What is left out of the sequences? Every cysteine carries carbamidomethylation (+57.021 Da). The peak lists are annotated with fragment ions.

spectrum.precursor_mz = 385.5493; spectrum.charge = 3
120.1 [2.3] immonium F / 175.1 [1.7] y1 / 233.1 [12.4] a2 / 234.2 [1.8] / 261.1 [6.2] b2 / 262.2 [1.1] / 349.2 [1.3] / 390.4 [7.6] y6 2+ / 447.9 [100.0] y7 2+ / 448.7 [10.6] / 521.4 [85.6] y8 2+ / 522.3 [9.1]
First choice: IFDFSITRR
ID confidence: confident, 99%
Intensity explained: 90%; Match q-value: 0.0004; Stretches of unproven order: F4-R8

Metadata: Species listed for the study: Mesomycoplasma hyopneumoniae 232 and Mycoplasma feriruminatoris. The sample: strain: 232; material: cells; medium: Hayflick medium without glucose with 0.5% sodium pyruvate; time: 48 h growth. enzyme=trypsin. These are CID spectra acquired on LTQ Orbitrap Velos. The fragment scans are low resolution (about ±0.5 m/z).